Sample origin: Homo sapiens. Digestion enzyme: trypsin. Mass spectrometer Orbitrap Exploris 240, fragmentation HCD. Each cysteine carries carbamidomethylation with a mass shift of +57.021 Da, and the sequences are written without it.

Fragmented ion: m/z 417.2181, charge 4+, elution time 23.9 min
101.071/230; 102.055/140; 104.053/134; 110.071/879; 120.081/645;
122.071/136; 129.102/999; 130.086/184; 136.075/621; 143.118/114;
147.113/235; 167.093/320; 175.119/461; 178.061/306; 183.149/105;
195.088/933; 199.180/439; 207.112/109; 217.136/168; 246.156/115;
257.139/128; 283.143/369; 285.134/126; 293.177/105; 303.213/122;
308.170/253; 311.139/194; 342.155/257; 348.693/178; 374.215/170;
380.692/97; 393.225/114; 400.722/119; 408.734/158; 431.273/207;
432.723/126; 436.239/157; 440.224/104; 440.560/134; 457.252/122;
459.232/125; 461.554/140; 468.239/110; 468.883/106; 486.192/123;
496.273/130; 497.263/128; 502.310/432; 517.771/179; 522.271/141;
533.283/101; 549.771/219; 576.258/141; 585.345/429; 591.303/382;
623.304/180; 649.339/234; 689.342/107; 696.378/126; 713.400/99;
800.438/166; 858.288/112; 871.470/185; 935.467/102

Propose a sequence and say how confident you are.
{"IIGHFYASQM(ox)AQRK": "99%"}

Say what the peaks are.
147.113 = y1, 303.213 = y2, 431.273 = y3, 502.310 = y4, 649.339 = y5, 432.723 = y7^2, 935.467 = y8, 468.239 = y8^2, 549.771 = y9^2, 623.304 = y10^2, 461.554 = y11^3, 129.102 = y1-H2O, 130.086 = y1-NH3, 585.345 = y5-CH4SO, 713.400 = y6-CH4SO, 380.692 = y6-NH3^2, 800.438 = y7-CH4SO, 400.722 = y7-CH4SO^2, 871.470 = y8-CH4SO, 436.239 = y8-CH4SO^2, 459.232 = y8-H2O^2, 517.771 = y9-CH4SO^2, 591.303 = y10-CH4SO^2, 199.180 = a2, 308.170 = internal IGH, 342.155 = internal GHF, 101.071 = immonium Q, 104.053 = immonium M, 110.071 = immonium H, 120.081 = immonium F, 136.075 = immonium Y

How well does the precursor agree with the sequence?
-1.4 ppm, based on a calculated m/z of 417.2187.

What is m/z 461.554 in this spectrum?
Peak m/z 461.554 -> y11^3: the last 11 residues (HFYASQMAQRK), charge 3+.

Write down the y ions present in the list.
y1, y2, y3, y4, y5, y7, y8, y9, y10 and y11.

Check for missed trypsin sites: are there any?
1, C-terminal to R13.